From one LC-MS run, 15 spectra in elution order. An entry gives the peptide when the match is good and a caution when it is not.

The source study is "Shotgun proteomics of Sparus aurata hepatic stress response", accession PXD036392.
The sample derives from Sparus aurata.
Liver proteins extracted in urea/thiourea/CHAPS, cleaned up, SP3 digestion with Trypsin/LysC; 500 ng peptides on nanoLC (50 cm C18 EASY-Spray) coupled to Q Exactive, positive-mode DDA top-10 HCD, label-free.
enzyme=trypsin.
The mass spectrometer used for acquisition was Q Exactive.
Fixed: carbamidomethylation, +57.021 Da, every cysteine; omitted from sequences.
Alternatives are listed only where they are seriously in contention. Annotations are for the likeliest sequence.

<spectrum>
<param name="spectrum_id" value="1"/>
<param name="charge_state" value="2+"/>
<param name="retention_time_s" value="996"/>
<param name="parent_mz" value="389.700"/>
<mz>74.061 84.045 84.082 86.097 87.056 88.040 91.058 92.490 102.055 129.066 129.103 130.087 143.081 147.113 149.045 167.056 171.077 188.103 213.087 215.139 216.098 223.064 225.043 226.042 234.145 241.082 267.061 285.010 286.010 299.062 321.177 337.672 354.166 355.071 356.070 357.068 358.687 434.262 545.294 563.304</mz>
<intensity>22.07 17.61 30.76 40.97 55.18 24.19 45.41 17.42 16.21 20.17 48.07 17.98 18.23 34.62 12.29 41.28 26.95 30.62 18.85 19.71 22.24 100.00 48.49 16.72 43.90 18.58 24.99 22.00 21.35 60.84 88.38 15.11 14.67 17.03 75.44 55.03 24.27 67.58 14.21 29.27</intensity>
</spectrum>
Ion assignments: 147.11: y1 +K; 234.15: y2 +S; 321.18: y3 +S; 434.26: y4 +I; 563.30: y5 +E; 216.10: b2 +NT; 129.10: y1-H2O; 130.09: y1-NH3; 545.29: y5-H2O; 87.06: a1; 188.10: a2; 74.06: Imm-T; 84.05: Imm-E-H2O; 84.08: Imm-K-NH3; 86.10: Imm-L/I; 102.06: Imm-E
Best match: NTEISSK
Chance of being right: 0.90
Intensity explained: 43%
Neutral mass: 777.385 Da

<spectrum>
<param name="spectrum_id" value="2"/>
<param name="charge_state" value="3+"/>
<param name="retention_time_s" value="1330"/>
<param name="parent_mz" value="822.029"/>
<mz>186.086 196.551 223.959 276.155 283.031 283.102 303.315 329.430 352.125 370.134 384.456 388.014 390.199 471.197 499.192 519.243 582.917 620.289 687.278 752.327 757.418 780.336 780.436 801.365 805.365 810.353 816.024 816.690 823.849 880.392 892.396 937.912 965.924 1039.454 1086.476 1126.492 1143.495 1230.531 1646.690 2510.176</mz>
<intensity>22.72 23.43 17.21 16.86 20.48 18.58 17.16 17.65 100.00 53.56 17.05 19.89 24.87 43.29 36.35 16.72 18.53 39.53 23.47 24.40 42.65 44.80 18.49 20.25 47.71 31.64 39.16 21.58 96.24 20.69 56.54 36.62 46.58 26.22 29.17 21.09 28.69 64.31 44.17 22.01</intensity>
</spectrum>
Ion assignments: none made
Best match: no reliable match
Neutral mass: 2463.065 Da

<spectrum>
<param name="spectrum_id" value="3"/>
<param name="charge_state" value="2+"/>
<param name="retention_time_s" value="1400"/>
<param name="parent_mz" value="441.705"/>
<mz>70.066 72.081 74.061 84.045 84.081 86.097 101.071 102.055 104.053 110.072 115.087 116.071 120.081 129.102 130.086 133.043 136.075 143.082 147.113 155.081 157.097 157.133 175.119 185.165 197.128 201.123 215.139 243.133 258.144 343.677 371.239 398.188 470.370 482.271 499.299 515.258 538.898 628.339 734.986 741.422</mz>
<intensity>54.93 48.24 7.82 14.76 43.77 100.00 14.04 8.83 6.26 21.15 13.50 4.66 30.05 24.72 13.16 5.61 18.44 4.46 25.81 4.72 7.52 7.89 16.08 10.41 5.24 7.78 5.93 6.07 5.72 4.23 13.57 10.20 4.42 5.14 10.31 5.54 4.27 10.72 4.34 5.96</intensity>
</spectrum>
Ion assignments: none made
Best match: no reliable match
Neutral mass: 881.395 Da

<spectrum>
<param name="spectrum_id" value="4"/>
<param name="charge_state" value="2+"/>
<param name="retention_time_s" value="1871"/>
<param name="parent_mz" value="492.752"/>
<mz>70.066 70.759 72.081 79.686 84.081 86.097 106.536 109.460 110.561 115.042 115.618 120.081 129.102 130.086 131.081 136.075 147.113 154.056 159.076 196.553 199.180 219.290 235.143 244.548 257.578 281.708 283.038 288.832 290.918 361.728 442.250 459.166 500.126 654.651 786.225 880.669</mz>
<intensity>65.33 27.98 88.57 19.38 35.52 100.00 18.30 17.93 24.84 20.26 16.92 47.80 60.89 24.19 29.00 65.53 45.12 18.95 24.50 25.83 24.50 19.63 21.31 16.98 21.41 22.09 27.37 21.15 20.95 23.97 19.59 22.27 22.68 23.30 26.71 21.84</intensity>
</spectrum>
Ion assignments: 147.11: y1 +K; 442.25: b3 +RER; 129.10: y1-H2O; 130.09: y1-NH3; 84.08: Imm-K-NH3
Best match: RERDHGSK
Chance of being right: 0.35
Neutral mass: 983.489 Da

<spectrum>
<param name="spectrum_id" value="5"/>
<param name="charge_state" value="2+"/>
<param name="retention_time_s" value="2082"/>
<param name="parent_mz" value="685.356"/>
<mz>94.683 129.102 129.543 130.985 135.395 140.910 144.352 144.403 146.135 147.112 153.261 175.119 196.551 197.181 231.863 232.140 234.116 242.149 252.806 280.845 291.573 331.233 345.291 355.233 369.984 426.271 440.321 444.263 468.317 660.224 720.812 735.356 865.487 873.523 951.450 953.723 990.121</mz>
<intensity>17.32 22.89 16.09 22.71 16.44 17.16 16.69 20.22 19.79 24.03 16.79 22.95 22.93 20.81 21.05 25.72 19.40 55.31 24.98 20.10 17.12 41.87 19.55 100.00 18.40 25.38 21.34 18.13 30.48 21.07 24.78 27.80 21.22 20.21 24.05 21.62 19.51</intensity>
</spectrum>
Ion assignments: none made
Best match: unidentified
Neutral mass: 1368.697 Da

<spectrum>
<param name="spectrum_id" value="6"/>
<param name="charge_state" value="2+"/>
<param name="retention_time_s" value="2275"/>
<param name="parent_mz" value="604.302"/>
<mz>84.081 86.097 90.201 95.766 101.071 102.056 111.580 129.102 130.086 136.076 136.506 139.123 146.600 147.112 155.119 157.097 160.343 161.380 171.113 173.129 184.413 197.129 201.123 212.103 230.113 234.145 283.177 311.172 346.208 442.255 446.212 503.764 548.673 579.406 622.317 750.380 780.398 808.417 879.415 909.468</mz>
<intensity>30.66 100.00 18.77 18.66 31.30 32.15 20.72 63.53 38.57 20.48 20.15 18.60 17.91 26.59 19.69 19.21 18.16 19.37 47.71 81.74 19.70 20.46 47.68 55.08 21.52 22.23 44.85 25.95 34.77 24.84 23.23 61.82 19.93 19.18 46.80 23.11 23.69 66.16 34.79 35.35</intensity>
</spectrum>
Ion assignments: none made
Best match: not identified
Neutral mass: 1206.589 Da

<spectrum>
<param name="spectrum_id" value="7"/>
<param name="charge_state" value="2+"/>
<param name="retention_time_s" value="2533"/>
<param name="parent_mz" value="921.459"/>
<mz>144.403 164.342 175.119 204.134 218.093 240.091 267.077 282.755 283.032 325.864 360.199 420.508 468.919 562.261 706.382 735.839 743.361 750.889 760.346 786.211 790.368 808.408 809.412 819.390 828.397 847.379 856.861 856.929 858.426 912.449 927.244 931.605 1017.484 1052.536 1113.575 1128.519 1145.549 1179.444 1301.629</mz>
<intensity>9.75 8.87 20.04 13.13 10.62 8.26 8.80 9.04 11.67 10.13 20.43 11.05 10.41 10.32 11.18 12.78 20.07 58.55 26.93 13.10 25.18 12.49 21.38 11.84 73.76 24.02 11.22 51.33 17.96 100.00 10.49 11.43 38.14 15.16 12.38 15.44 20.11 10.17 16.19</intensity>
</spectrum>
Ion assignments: none made
Best match: no confident match
Neutral mass: 1840.903 Da

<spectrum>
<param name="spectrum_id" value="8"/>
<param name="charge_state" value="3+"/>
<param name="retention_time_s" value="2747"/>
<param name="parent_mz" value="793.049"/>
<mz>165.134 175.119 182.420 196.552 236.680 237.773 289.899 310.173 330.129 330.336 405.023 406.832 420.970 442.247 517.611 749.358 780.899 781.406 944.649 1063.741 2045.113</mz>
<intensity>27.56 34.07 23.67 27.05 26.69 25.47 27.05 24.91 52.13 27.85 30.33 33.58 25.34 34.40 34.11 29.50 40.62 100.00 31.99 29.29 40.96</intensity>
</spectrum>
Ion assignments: none made
Best match: none found
Neutral mass: 2376.125 Da

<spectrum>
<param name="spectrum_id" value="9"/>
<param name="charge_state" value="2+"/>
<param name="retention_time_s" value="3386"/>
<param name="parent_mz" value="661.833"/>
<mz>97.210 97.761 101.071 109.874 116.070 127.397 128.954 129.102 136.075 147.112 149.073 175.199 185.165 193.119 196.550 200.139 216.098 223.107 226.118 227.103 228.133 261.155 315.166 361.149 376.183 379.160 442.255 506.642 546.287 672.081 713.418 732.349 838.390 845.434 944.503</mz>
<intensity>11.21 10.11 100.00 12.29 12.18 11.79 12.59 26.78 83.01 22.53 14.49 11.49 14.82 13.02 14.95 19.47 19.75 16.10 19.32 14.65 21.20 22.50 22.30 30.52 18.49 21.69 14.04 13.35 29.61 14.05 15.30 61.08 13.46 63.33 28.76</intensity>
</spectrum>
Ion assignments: none made
Best match: no confident match
Neutral mass: 1321.651 Da

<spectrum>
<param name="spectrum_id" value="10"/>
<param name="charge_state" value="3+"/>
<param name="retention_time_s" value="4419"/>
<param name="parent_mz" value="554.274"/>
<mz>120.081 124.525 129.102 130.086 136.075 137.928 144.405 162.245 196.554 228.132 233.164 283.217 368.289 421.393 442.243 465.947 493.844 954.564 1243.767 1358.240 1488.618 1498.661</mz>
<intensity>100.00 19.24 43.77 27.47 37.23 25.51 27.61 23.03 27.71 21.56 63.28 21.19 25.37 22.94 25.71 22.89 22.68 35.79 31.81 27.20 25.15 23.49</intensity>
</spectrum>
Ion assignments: none made
Best match: unknown
Neutral mass: 1659.800 Da

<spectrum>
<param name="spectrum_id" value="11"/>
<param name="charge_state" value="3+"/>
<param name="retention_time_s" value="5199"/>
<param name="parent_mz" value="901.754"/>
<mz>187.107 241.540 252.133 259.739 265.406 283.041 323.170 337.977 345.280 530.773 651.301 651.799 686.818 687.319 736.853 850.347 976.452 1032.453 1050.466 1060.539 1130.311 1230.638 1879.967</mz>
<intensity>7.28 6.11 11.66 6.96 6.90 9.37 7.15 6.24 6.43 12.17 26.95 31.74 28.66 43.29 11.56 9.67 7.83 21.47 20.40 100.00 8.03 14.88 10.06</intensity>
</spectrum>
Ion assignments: none made
Best match: unknown
Neutral mass: 2702.240 Da

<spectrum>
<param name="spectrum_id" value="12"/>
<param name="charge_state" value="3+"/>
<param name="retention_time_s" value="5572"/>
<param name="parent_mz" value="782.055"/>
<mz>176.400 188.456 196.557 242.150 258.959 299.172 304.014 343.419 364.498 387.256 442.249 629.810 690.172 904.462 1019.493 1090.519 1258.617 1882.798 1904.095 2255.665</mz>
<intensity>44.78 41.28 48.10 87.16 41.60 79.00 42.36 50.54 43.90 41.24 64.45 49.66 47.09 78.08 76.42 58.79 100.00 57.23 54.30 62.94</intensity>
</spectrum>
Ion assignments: 904.46: y8; 1019.49: y9 +D; 1090.52: y10 +A; 1258.62: y12 +PA; 629.81: y12++; 242.15: b3 +AAV
Best match: AAVASAAEAGISSPAADESEDALLK
Chance of being right: 0.60
Neutral mass: 2343.143 Da

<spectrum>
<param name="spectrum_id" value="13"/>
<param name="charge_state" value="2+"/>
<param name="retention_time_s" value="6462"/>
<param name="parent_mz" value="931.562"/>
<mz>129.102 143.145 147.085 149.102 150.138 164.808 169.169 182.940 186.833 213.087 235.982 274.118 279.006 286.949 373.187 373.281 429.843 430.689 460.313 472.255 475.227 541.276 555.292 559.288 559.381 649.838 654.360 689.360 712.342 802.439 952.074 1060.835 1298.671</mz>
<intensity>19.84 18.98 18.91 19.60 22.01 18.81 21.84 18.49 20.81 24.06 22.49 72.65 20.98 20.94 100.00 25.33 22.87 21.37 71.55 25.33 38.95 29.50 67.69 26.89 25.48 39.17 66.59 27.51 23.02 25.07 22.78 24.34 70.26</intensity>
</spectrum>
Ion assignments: 460.31: y4; 129.10: y1-H2O
Best match: LKTLNMLYKPVTVTLK
Chance of being right: 0.60
Neutral mass: 1861.109 Da

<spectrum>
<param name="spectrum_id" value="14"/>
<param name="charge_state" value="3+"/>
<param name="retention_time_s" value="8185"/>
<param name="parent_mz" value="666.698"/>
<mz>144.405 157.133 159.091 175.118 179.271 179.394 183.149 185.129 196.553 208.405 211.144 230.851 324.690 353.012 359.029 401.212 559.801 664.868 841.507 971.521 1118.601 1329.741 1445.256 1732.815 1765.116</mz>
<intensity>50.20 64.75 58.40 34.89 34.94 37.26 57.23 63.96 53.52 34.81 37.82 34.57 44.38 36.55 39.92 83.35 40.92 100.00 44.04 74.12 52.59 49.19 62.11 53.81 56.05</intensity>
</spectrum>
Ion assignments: 175.12: y1 +R; 401.21: y3 +PE; 971.52: y9; 1118.60: y10 +F; 559.80: y10++; 664.87: y12++ +PL; 185.13: b2 +AL; 157.13: a2; 183.15: int PL-CO; 211.14: int PL; 159.09: Imm-W
Best match: ALGELWPLFGGNLTKPER
Chance of being right: 0.90
Intensity explained: 51%
Neutral mass: 1997.072 Da

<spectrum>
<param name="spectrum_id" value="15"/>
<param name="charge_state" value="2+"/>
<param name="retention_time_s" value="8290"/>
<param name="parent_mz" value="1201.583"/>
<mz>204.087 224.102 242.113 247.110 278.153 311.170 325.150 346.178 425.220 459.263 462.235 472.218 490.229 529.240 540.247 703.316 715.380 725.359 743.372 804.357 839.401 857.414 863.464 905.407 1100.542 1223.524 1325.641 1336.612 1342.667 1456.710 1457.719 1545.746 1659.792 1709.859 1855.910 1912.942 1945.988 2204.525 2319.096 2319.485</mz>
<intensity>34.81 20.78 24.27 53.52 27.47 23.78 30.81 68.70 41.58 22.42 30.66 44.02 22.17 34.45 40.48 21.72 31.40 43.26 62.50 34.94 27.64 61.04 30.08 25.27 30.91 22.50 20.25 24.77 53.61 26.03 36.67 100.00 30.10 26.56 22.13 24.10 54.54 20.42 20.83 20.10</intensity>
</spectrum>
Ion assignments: none made
Best match: unidentified
Neutral mass: 2401.151 Da